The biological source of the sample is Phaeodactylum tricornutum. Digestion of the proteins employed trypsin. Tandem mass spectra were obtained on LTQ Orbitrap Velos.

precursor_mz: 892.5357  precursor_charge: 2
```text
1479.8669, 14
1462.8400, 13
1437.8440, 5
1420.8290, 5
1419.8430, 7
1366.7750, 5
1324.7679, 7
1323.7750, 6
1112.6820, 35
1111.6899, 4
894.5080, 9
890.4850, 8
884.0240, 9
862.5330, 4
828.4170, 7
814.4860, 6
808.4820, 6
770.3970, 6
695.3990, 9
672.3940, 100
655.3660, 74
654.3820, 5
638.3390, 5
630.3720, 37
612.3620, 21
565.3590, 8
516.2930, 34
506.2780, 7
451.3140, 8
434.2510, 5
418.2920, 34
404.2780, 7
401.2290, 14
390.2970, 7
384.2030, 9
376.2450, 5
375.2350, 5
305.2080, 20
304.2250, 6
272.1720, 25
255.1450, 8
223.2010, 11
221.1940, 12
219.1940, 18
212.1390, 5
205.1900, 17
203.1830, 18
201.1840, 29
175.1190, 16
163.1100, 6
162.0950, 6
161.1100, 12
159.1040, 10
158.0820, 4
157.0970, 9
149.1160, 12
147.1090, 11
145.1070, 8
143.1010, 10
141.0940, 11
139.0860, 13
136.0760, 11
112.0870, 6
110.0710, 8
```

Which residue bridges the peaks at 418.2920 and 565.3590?
The difference is 147.0670, which corresponds to phenylalanine (F), residue mass 147.0684.

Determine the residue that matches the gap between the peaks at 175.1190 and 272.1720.
Between the peaks lies a gap of 97.0530, matching proline (P), for which the residue mass is 97.0528.

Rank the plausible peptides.
[iTRAQ8plex]-IFK[iTRAQ8plex]DPFRPR (0.95)

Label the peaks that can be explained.
y1 +R = 175.1190, y2 +P = 272.1720, y5 +PFR = 672.3940, y8 +FK[iTRAQ8plex]D = 1366.7750, b1 +[iTRAQ8plex]-I = 418.2920, b2 +F = 565.3590, b4 +K[iTRAQ8plex]D = 1112.6820, y2-NH3 = 255.1450, y5-NH3 = 655.3660, y6-NH3 = 770.3970, a1 = 390.2970, parent-NH3^2 = 884.0240, internal PFR = 401.2290, internal FK[iTRAQ8plex]D = 695.3990, Imm-R-NH3 = 112.0870, cleaved tag = 305.2080

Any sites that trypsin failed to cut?
Total missed: 1 (after K3).